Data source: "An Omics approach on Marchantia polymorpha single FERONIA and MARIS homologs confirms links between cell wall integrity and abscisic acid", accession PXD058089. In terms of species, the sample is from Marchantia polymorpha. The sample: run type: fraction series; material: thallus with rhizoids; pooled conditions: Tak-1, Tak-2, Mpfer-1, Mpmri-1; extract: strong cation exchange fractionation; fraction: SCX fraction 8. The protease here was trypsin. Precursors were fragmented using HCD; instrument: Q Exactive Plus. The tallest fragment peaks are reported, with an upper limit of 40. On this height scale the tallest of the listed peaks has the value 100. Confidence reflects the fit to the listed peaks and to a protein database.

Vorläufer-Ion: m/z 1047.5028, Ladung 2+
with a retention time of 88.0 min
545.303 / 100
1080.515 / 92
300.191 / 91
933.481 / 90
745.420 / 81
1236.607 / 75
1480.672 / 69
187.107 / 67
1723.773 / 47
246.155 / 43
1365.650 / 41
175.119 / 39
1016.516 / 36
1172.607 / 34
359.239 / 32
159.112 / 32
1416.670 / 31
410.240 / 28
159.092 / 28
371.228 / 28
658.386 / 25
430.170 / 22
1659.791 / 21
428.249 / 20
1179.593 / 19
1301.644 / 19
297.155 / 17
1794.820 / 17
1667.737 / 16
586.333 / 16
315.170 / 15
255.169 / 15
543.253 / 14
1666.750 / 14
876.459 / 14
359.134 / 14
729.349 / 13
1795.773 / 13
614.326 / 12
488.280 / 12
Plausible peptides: {"SVIAGWDEGVM[Oxidation]GMSIGEIAR": "99%"}
Mods: oxidation on M11
Theoretical neutral mass: 2092.9922 Da
Precursor error: -0.5 ppm
Matched intensity: 92%
Bond coverage: 18 of 19
Neutral mass: 2092.991 Da
Residues the ladder does not order: S1-V2
Peak identities:
W immonium 159.092
a2 159.112
y1 175.119
b2 187.107
y2 246.155
b3 300.191
int GWD 359.134
y3 359.239
b4 371.228
b5-H2O 410.240
b5 428.249
int AGWD 430.170
y4 488.280
y5 545.303
a6 586.333
b6 614.326
y6 658.386
b7 729.349
y7 745.420
y8 876.459
y9 933.481
y10-CH4SO 1016.516
y10 1080.515
y12-CH4SO 1172.607
y11 1179.593
y12 1236.607
y13-CH4SO 1301.644
y13 1365.650
y14-CH4SO 1416.670
y14 1480.672
y15 1666.750
y16 1723.773
y17 1794.820